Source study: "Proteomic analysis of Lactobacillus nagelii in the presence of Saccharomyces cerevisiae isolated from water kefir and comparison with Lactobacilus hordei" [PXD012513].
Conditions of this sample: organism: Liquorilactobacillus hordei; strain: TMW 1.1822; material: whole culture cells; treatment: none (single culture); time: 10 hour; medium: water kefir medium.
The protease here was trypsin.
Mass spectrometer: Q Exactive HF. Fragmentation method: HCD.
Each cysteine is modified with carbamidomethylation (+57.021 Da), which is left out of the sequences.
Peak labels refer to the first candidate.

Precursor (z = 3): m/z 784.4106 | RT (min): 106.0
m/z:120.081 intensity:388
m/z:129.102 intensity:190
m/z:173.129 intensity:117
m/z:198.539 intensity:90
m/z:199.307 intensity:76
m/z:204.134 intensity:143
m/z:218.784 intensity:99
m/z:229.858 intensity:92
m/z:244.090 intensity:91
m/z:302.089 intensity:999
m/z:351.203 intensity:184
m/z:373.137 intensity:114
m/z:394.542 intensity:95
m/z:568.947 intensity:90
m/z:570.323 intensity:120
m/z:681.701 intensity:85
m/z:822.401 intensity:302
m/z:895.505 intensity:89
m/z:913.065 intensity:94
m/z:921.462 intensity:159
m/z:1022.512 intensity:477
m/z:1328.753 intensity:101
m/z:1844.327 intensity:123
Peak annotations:
1022.512 y(9)
120.081 imm F
822.401 y(7)
129.102 y(1)-H2O
351.203 y(3)
921.462 y(8)
204.134 y(2)
570.323 b(5)
244.090 int EN
Leading candidate: IKNVDPIDTSFVTVDENIFGK
Certainty: 90%
PTMs: none
Formula: C106H167N25O35
Monoisotopic mass: 2350.2056 Da
Explained intensity: 48%
Bonds covered: 6 of 20
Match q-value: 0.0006
Taxon: Liquorilactobacillus hordei
Observed mass: 2350.210 Da